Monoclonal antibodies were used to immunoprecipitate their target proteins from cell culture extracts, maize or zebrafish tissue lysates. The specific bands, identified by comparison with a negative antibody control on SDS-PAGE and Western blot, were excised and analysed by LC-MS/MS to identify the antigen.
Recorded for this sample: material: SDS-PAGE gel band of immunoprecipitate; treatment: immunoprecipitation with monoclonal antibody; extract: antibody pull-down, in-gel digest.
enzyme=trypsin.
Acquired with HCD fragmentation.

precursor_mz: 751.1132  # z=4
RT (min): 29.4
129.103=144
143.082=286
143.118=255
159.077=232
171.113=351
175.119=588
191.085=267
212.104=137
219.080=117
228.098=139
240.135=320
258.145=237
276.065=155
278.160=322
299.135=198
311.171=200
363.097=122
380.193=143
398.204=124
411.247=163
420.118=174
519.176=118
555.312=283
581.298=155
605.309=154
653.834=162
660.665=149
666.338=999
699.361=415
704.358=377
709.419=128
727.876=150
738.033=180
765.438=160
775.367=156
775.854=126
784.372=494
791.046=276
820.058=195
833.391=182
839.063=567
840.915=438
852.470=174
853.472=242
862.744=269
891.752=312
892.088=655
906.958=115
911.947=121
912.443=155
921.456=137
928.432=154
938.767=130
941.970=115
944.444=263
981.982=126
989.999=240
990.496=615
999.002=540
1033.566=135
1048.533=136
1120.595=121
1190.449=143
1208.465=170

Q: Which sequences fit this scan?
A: VASASAGSC[Carbamidomethyl]DVPSPFNHRPGSHLDSHRR
Estimated confidence: secure, 99%

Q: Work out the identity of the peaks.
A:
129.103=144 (?)
143.082=286 (?)
143.118=255 (a2)
159.077=232 (int AS)
171.113=351 (b2)
175.119=588 (y1)
191.085=267 (?)
212.104=137 (?)
219.080=117 (?)
228.098=139 (?)
240.135=320 (b3-H2O)
258.145=237 (b3)
276.065=155 (int C[Carbamidomethyl]D)
278.160=322 (y4 2+)
299.135=198 (?)
311.171=200 (b4-H2O)
363.097=122 (int SC[Carbamidomethyl]D)
380.193=143 (?)
398.204=124 (b5-H2O)
411.247=163 (?)
420.118=174 (int GSC[Carbamidomethyl]D)
519.176=118 (?)
555.312=283 (y4)
581.298=155 (y10 2+)
605.309=154 (?)
653.834=162 (?)
660.665=149 (?)
666.338=999 (y17 3+)
699.361=415 (y18 3+)
704.358=377 (?)
709.419=128 (?)
727.876=150 (y12 2+)
738.033=180 (?)
765.438=160 (?)
775.367=156 (?)
775.854=126 (?)
784.372=494 (?)
791.046=276 (y20 3+)
820.058=195 (y21 3+)
833.391=182 (?)
839.063=567 (y22 3+)
840.915=438 (?)
852.470=174 (?)
853.472=242 (?)
862.744=269 (y23 3+)
891.752=312 (y24 3+)
892.088=655 (y24 3+ isotope)
906.958=115 (y15 2+)
911.947=121 (?)
912.443=155 (?)
921.456=137 (?)
928.432=154 (?)
938.767=130 (?)
941.970=115 (y16-NH3 2+)
944.444=263 (y26 3+)
981.982=126 (?)
989.999=240 (y17-H2O 2+)
990.496=615 (y8-NH3)
999.002=540 (y17 2+)
1033.566=135 (?)
1048.533=136 (y18 2+)
1120.595=121 (?)
1190.449=143 (?)
1208.465=170 (?)

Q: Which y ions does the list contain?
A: y1, y4, y10, y12, y15, y17, y18, y20, y21, y22, y23, y24 and y26.

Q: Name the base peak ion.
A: The annotation at m/z 666.338 is y17 3+, which stands for the last 17 residues (PSPFNHRPGSHLDSHRR), charge 3+.

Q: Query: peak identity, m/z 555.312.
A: That peak, m/z 555.312, is y4: the last 4 residues (SHRR), charge 1+.